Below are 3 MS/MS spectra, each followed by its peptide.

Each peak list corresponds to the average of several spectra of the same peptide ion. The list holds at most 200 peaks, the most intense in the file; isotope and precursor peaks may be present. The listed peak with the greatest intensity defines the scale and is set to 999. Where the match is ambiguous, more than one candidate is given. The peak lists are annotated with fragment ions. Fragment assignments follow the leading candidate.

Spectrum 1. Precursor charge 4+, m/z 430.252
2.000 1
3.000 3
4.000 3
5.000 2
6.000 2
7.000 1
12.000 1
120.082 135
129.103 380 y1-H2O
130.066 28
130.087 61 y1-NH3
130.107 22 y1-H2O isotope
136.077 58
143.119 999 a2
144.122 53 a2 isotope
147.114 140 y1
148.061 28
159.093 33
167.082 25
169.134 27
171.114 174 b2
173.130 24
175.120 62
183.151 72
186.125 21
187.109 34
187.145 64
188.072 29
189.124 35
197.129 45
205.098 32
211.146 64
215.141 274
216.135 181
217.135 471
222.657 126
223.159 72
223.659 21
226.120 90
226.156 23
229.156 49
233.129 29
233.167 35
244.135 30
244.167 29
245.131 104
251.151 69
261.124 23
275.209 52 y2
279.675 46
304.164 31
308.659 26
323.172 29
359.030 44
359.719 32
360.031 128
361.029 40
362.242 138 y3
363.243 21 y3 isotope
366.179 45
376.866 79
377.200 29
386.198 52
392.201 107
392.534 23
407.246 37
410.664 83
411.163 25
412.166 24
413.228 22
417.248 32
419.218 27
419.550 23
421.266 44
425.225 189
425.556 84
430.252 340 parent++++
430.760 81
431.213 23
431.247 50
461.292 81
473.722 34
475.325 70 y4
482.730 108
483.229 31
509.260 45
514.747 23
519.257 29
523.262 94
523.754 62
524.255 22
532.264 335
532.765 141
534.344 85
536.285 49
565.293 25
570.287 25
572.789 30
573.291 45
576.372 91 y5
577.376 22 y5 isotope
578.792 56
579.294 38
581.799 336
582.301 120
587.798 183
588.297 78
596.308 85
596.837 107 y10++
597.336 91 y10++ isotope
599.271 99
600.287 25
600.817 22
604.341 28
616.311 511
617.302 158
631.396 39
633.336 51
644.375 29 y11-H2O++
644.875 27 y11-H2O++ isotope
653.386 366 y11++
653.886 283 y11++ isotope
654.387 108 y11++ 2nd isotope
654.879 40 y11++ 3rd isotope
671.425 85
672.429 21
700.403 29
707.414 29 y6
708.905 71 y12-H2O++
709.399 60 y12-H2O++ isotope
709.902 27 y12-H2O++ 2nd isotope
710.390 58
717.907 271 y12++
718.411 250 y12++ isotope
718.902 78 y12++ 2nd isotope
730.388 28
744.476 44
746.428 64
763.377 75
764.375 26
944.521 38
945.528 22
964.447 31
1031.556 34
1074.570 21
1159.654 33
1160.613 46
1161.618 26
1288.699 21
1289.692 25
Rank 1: GIIELSRELMTISKK
ID confidence: 99%
Matched intensity: 36%
Order not fixed by the main ion series: G1-I2, S6-L9

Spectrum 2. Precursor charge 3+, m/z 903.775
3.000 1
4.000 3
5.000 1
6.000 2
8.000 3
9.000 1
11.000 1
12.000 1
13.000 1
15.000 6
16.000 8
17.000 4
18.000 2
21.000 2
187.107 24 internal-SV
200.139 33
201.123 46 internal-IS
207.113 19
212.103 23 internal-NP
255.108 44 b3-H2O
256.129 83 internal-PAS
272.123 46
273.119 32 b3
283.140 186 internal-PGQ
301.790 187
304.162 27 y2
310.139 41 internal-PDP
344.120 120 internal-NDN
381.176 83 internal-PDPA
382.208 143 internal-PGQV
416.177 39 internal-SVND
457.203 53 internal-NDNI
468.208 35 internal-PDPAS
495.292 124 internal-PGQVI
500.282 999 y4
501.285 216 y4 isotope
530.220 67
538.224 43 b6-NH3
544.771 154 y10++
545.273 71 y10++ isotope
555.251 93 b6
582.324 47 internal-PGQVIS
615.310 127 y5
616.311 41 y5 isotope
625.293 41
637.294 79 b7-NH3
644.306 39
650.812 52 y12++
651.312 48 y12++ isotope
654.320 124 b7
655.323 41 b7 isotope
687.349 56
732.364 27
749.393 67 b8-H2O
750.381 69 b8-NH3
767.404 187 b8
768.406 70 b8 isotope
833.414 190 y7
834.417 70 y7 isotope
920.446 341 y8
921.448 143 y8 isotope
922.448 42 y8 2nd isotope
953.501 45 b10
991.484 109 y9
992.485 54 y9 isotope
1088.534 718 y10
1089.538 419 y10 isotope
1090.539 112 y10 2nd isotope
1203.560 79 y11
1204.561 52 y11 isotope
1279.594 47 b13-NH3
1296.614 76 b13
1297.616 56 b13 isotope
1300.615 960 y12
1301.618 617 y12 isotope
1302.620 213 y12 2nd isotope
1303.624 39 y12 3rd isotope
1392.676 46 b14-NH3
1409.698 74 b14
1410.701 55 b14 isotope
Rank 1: GTNPGQVISVNDNIPDPASFADPVER
ID confidence: 99%
Matched intensity: 94%
Order not fixed by the main ion series: G1-N3, P4-Q6, S9-V10, N11-N13, F20-A21, P23-V24, E25-R26

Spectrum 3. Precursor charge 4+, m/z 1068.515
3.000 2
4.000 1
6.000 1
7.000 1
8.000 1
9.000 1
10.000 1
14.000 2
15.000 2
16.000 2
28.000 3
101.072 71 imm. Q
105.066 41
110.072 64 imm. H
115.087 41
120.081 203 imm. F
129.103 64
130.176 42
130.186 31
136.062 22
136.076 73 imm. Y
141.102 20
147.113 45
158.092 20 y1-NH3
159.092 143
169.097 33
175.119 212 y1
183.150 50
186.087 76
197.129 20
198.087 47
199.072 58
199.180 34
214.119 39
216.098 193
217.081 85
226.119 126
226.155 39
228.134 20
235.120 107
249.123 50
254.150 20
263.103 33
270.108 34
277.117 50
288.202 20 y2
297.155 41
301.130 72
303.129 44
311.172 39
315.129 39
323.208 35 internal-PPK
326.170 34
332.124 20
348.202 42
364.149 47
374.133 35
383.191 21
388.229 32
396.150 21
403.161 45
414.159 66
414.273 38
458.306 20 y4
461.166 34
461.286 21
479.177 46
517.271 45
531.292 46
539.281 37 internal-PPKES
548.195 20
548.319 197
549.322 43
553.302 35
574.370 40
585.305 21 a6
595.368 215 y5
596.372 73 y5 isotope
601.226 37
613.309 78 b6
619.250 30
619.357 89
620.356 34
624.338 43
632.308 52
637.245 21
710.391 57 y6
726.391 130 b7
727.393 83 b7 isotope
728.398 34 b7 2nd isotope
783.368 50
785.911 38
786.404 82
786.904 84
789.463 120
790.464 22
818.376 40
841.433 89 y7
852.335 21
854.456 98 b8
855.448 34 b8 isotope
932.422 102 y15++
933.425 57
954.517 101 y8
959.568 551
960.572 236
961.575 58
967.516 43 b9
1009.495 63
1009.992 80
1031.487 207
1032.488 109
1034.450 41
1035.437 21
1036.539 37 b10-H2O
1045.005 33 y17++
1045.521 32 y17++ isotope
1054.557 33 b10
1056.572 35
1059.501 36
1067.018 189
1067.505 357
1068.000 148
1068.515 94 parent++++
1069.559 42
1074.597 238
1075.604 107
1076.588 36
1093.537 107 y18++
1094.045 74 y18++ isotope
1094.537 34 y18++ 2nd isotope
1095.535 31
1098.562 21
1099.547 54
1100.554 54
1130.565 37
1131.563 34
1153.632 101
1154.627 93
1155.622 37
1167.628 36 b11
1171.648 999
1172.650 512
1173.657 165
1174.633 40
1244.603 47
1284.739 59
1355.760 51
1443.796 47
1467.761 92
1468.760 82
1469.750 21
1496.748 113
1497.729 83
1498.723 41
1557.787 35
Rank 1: GRNEGVLQLSLN[+0.9840]ADPQ[+0.9840]FDEPPKESYC[+57.0215]EQIIMDHLGLR
ID confidence: 85%
Matched intensity: 21%
Order not fixed by the main ion series: G1-V6, N12-E19, P21-K22, E23-I29, L34-G35

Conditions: The specimen is from Escherichia coli. The experiment used HCD for fragmentation.